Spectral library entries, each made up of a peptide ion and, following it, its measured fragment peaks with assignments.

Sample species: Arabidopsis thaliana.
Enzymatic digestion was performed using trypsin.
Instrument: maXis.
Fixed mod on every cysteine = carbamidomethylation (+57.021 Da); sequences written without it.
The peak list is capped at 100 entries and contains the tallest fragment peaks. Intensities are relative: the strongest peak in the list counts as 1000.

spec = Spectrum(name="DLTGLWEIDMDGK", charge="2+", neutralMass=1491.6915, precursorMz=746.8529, x=[201.124,227.177,229.118,231.121,237.124,254.150,265.122,272.159,284.159,286.136,294.139,297.183,300.176,308.160,313.150,319.158,341.145,342.197,343.160,351.159,358.165,364.187,369.177,383.225,387.189,395.190,398.230,412.218,418.269,425.240,439.224,450.204,454.268,456.250,457.730,460.215,465.279,472.277,474.216,482.260,489.230,492.250,493.228,499.216,500.260,502.775,517.333,525.298,526.284,547.223,547.277,549.305,559.287,565.229,571.319,581.215,587.284,588.301,592.300,594.290,599.285,606.312,628.277,678.310,683.302,683.408,687.369,702.313,705.387,710.316,727.336,744.403,753.368,755.359,757.380,778.370,787.395,789.342,807.359,907.488,910.466,938.481,957.457,969.583,971.529,986.531,988.587,993.433,996.505,999.519,1004.542,1017.519,1105.521,1106.524,1117.621,1118.632,1163.541,1164.524,1214.609,1264.585], RelativeIntensity=[78,49,105,58,90,57,61,44,50,49,88,79,43,38,166,117,70,55,55,73,64,56,400,136,260,46,57,196,67,50,59,93,81,53,40,66,66,157,47,69,64,44,96,38,102,157,46,86,72,52,49,44,60,194,38,90,50,158,51,48,66,195,54,262,54,63,130,44,374,65,81,47,124,38,45,43,52,73,394,49,38,44,63,51,44,42,40,859,39,38,1000,84,51,150,83,113,346,70,39,85], annotation=["a2","","b2","","","int LTG-H2O","","int LTG","","","","","","","","y3","","","","","","","b4-H2O","","b4","","","","","","","y4","","","","","","","","b5-H2O","","","","","","","","","","y5-H2O","","","","y5","","","","","","","","","","y6","","","","","","","","","","","","","","y7-H2O","y7","","b8-H2O","","","","","","","y8","","","","","","y9","","","y10","","","y11"])
Assignment confidence: 99%

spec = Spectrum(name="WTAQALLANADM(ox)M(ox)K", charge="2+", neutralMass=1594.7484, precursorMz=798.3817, x=[242.127,260.139,270.123,271.110,271.139,288.133,295.108,299.173,301.151,313.187,314.158,341.161,358.168,359.168,372.187,376.197,377.168,377.185,384.224,401.216,412.198,426.234,441.186,441.268,451.196,467.257,468.213,470.204,485.273,487.229,492.211,497.303,513.255,523.228,525.280,530.273,540.263,541.241,543.294,556.208,558.268,563.249,580.347,584.290,598.355,602.285,612.223,613.294,626.329,627.248,628.345,636.312,643.353,653.345,654.327,656.373,671.346,677.290,730.312,741.291,748.326,757.869,766.429,767.422,784.434,796.390,800.839,801.405,812.325,823.892,827.471,843.401,851.459,855.471,861.413,868.469,899.458,910.497,925.410,966.479,974.495,982.542,1019.484,1027.516,1038.494,1045.534,1084.539,1098.549,1109.527,1112.534,1155.577,1173.592,1183.609,1237.593,1240.606,1244.627,1250.575,1308.624,1345.675,1408.675], RelativeIntensity=[66,57,143,75,56,201,52,51,108,140,76,356,55,100,94,110,62,59,90,58,56,55,92,86,67,51,68,79,162,190,64,65,74,62,79,55,66,151,80,137,221,94,65,63,102,74,53,64,74,229,56,98,90,134,116,55,203,164,106,279,460,75,78,100,94,96,60,74,1000,181,100,67,137,85,509,55,115,53,806,101,322,51,72,64,616,212,220,84,500,63,57,137,97,204,52,183,56,327,61,60], annotation=["","a2","b2-H2O","","int AQA","b2","","int LAN","int TAQ","int QAL","","b3-H2O","","b3","int TAQA","","","y3-CH4SO","int AQAL","","","","y3","","","","","b4-NH3","","b4","y4-CH4SO","","","","","a5","b5-H2O","b5-NH3","","y4","b5","y5-CH4SO","","","","","","","","y5","","","a6","b6-H2O","b6-NH3","","b6","y6-CH4SO","","y6","y7-CH4SO","","b7-H2O","","b7","","","","y7","","a8","","","b8","y8-CH4SO","","","","y8","","y9-CH4SO","","","","y9","y10-CH4SO","","","y10","","b11","y11-CH4SO","","y11","","y12-CH4SO","","y12","y13-CH4SO",""])
Assignment confidence: 99%

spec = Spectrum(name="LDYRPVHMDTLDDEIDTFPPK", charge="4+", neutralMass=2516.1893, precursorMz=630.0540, x=[215.139,233.165,243.134,244.166,260.197,314.171,341.218,367.162,370.196,373.280,385.171,397.207,403.160,415.217,441.233,444.317,456.252,474.198,486.235,488.286,491.770,498.256,500.775,501.241,516.289,548.281,555.279,557.235,559.286,559.344,564.268,565.293,569.274,575.245,587.281,589.334,592.788,599.321,605.786,612.834,614.792,621.839,627.305,628.270,632.354,646.285,652.309,653.349,657.327,662.329,670.322,672.305,686.350,688.330,694.376,700.363,704.360,714.348,723.341,728.846,731.373,736.826,741.356,744.401,745.423,757.315,759.365,772.454,777.358,783.404,786.360,797.438,801.411,817.444,828.459,836.885,841.880,846.471,850.881,854.407,854.436,870.398,872.451,881.459,888.408,911.496,929.507,947.519,954.447,961.518,964.958,965.437,982.499,983.479,1000.546,1001.474,1012.503,1018.556,1129.589,1147.599], RelativeIntensity=[119,26,162,15,16,77,160,26,17,35,15,20,19,24,19,97,17,23,27,37,25,23,22,22,17,28,24,24,14,114,55,14,23,33,38,37,15,14,77,14,91,33,25,30,14,28,17,23,15,22,31,72,19,38,41,15,190,15,19,89,19,35,55,26,266,25,60,19,20,18,194,22,15,33,14,35,20,332,180,66,22,25,26,48,22,16,18,351,19,13,19,15,15,21,87,119,17,1000,79,285], annotation=["","","","y2","","","y3","","","","","","","","b7²⁺","","","","b12³⁺","y4","","","","","int YRPV","b4","","","","","b9²⁺","","","","","y5","","","b10-H2O²⁺","","b10²⁺","","","","","","","","","b11-H2O²⁺","","","y6-H2O","","","","y6","","","b12²⁺","","","","b6","","","","","b13-H2O²⁺","","b13²⁺","","","y7","","","b14-H2O²⁺","","b14²⁺","","","","","b7","","","","","","","","","","","","","b8","","",""])
Assignment confidence: 99%